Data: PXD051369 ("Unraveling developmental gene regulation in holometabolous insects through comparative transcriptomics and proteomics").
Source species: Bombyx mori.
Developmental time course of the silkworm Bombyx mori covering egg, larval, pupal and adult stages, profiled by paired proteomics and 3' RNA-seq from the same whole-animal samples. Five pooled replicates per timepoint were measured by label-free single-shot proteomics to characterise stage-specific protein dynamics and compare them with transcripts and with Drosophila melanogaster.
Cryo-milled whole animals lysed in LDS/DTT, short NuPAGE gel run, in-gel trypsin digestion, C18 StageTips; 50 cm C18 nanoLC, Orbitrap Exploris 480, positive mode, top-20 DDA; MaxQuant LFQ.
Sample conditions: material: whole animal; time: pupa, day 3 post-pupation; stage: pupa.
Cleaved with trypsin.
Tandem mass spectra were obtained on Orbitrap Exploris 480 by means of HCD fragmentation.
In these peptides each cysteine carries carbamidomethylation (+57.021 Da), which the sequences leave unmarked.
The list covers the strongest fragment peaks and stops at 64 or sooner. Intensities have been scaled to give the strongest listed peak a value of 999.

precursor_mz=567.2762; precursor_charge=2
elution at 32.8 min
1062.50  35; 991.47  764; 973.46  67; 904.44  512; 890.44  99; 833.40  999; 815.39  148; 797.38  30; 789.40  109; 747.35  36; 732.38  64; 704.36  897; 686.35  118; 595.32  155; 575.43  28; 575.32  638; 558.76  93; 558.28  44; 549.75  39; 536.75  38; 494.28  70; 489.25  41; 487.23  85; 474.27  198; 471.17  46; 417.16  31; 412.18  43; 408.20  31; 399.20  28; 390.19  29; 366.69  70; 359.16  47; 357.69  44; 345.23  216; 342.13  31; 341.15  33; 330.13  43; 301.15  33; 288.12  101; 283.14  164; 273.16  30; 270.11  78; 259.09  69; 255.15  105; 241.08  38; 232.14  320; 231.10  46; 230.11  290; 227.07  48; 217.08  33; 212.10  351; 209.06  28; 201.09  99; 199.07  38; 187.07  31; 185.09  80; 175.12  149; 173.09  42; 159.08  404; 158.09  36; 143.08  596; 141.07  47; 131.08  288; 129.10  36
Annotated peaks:
ion	m/z
y1 +R	175.12
y2 +G	232.14
y3 +I	345.23
y4 +E	474.27
y5 +T	575.32
y6 +E	704.36
y7 +E	833.40
y8 +A	904.44
y9 +S	991.47
y10 +A	1062.50
b2 +AA	143.08
b3 +S	230.11
b4 +A	301.15
y1-NH3	158.09
y6-H2O	686.35
y7-H2O	815.39
y7-H2O^2	408.20
y9-H2O	973.46
y9-H2O^2	487.23
b3-H2O	212.10
b4-H2O	283.14
b5-H2O	412.18
a4	273.16
parent-H2O^2	558.28
parent-NH3^2	558.76
internal AS-CO	131.08
internal AS-H2O	141.07
internal AS	159.08
internal AE-CO	173.09
internal AE	201.09
internal ET	231.10
internal EE-H2O	241.08
internal EE	259.09
internal SAE-H2O	270.11
internal SAE	288.12
internal AEE	330.13
internal ASAE	359.16
internal SAEE	417.16
Match: AASAEETEIGR
Estimated probability: 99%
Chemical formula: C45H76N14O20
Monoisotopic mass: 1132.5360 Da
Error: +1.6 ppm
Bond coverage: 10 of 10
Measured neutral mass: 1132.538 Da
Order not fixed by the main ion series: none